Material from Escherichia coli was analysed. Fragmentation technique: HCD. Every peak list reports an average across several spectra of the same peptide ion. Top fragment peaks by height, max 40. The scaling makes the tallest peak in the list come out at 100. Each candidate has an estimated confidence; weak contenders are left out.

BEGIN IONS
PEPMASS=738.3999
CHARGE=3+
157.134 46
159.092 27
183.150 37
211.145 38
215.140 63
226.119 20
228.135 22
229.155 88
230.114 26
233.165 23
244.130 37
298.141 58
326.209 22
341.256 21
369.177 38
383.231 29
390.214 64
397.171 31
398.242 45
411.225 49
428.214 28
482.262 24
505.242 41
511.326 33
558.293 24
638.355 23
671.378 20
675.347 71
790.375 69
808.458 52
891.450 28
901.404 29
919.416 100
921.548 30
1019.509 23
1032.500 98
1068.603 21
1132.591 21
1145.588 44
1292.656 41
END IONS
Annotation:
390.214 → y_3+ +GWK
505.242 → y_4+ +D
675.347 → y_6+ +GI
790.375 → y_7+ +D
919.416 → y_8+ +E
1032.500 → y_9+ +L
1145.588 → y_10+ +L
1292.656 → y_11+ +F
511.326 → b_6+
808.458 → b_9+ +PAE
921.548 → b_10+ +I
1068.603 → b_11+ +F
901.404 → y_8-H2O+
157.134 → a_2+
298.141 → internal-PAE
369.177 → internal-APAE
411.225 → internal-PAEI
558.293 → internal-PAEIF
671.378 → internal-PAEIFL
159.092 → Imm-W
Peptide call: LAAIAAPAEIFLLEDGIDGWK [99%]
Modified residues: none
Calculated monoisotopic mass: 2212.1780 Da
Cleavages seen: 10 of 20
Organism: Escherichia coli